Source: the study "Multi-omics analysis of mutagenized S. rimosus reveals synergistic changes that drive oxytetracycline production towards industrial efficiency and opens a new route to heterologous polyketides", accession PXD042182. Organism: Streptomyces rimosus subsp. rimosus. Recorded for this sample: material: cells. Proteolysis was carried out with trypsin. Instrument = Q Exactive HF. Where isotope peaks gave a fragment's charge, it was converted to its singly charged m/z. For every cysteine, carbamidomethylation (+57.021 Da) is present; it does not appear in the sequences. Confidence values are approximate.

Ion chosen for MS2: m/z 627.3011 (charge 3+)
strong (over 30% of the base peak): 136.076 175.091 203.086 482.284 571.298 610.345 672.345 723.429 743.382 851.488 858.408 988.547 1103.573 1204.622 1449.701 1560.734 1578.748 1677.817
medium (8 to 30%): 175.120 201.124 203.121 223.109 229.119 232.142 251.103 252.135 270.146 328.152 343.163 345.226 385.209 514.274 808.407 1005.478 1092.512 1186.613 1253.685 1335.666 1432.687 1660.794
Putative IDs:
- AMVENMTDHQIQHLGR (confidence 99%)
Mods: none
Calculated mass: 1878.8829 Da
Intensity explained: 72%
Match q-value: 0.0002
Protein's organism: Streptomyces rimosus
Residues whose order the peaks leave open: A1-M2
Annotation: y8 at 988.55, a2 at 175.09, y14 at 1677.82, y13 at 1578.75, b2 at 203.09, y12 at 1449.70, y13-H2O at 1560.73, y10 at 1204.62, y7 at 851.49, y6 at 723.43, y5 at 610.35, y4 at 482.28, y9 at 1103.57, y2 at 232.14, y11 at 1335.67, y3 at 345.23, y12-NH3 at 1432.69, y14-NH3 at 1660.79, int. VE at 229.12, y1 at 175.12, int. VE-CO at 201.12, int. VEN at 343.16, y10-H2O at 1186.61